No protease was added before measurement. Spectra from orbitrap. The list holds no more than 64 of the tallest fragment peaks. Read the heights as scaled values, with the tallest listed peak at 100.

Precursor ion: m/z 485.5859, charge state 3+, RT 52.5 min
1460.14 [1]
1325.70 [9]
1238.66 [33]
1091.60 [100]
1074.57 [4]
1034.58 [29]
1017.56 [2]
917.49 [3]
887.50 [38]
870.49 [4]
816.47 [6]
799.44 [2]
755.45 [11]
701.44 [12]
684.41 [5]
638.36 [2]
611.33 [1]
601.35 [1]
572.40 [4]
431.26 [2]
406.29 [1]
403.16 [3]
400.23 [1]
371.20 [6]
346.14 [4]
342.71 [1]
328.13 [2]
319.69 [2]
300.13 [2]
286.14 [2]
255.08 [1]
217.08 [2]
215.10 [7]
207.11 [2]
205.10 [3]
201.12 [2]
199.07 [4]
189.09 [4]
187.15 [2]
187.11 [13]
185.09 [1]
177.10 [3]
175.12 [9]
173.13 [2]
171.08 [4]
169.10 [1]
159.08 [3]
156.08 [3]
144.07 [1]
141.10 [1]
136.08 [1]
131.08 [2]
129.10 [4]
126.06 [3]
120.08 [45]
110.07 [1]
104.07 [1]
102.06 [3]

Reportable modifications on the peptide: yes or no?
No reportable modification.

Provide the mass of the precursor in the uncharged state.
The calculation (m/z − 1.00728) × 3 returns 1453.736 Da.

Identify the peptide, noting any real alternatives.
{"ESFGFADEIRKR": 0.99}

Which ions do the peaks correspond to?
a1 102.06
immonium F 120.08
y1 175.12
internal FG-CO 177.10
a2 189.09
b2-H2O 199.07
internal FG 205.10
b2 217.08
y5-NH3²⁺ 342.71
b3-H2O 346.14
y6-NH3²⁺ 400.23
b4-H2O 403.16
y4 572.40
y10-NH3²⁺ 611.33
y5 701.44
y6-NH3 799.44
y6 816.47
y7-NH3 870.49
y7 887.50
y8-NH3 1017.56
y8 1034.58
y9-NH3 1074.57
y9 1091.60
y10 1238.66
y11 1325.70

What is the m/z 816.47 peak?
m/z 816.47 represents y6, namely the last 6 residues (DEIRKR), charge 1+.

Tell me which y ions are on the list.
y1, y4, y5, y6, y7, y8, y9, y10 and y11.

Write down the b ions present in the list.
b2.

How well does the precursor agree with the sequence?
The computed m/z is 485.5844; the error is therefore +3.1 ppm.